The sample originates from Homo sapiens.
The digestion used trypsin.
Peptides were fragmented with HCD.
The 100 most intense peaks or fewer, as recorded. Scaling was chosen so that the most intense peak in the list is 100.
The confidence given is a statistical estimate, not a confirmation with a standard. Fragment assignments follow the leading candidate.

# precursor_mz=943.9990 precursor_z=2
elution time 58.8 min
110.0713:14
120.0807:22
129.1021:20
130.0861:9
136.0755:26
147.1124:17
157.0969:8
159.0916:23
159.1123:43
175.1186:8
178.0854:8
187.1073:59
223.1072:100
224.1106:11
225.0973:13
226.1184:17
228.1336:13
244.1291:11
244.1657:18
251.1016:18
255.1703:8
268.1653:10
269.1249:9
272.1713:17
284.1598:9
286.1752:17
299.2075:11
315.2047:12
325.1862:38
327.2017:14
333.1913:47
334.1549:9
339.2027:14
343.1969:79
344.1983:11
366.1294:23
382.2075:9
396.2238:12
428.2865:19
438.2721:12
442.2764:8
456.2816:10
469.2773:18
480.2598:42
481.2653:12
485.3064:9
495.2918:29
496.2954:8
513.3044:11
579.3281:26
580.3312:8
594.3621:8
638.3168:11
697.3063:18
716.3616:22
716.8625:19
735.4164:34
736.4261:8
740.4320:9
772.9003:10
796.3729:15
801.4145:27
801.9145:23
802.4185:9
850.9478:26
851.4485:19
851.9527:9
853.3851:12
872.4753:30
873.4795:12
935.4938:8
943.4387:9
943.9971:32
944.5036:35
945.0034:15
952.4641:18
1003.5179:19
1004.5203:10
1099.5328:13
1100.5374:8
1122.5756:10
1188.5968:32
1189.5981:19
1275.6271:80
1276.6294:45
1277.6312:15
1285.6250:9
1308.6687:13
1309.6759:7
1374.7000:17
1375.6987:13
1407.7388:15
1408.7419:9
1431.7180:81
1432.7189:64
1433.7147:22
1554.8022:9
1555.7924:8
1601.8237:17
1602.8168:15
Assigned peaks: 110.0713 imm H, 120.0807 imm F, 129.1021 y1-H2O+, 130.0861 y1-NH3+, 147.1124 y1+, 157.0969 internal VG, 159.0916 imm W, 159.1123 a2+, 187.1073 b2+, 226.1184 internal GVS-H2O, 228.1336 internal GIG, 244.1291 internal GVS, 268.1653 b3-H2O+, 286.1752 b3+, 315.2047 a4+, 325.1862 b4-H2O+, 327.2017 internal VGIG, 333.1913 y2+, 334.1549 internal FW, 343.1969 b4+, 344.1983 b4+ 13C, 428.2865 a5+, 438.2721 b5-H2O+, 456.2816 b5+, 480.2598 y3+, 481.2653 y3+ 13C, 485.3064 a6+, 495.2918 b6-H2O+, 496.2954 b6-H2O+ 13C, 513.3044 b6+, 579.3281 y4+, 580.3312 y4+ 13C, 594.3621 b7-H2O+, 638.3168 y11++, 716.3616 y13++, 716.8625 y13++ 13C, 735.4164 y6+, 736.4261 y6+ 13C, 772.9003 y14++, 801.4145 y15++, 801.9145 y15++ 13C, 802.4185 y15++ 13C2, 850.9478 y16++, 851.4485 y16++ 13C, 851.9527 y16++ 13C2, 872.4753 y7+, 873.4795 y7+ 13C, 935.4938 precursor-NH3++, 943.9971 precursor++, 944.5036 precursor++ 13C, 945.0034 precursor++ 13C2, 1003.5179 y8+, 1004.5203 y8+ 13C, 1188.5968 y10+, 1189.5981 y10+ 13C, 1275.6271 y11+, 1276.6294 y11+ 13C, 1277.6312 y11+ 13C2, 1308.6687 b14+, 1309.6759 b14+ 13C, 1374.7000 y12+, 1375.6987 y12+ 13C, 1407.7388 b15+, 1408.7419 b15+ 13C, 1431.7180 y13+, 1432.7189 y13+ 13C, 1433.7147 y13+ 13C2, 1554.8022 b16+, 1555.7924 b16+ 13C, 1601.8237 y15+, 1602.8168 y15+ 13C
Proposed peptide: SVVGIGVSGQMHGVVFWK [firm]
Formula: C87H135N23O22S; Calculated mass: 1885.9873 Da; Share of listed intensity explained: 77%; Organism: Homo sapiens; Observed mass: 1885.983 Da; Residues whose order the peaks leave open: S1-V2, G9-Q10, G13-V14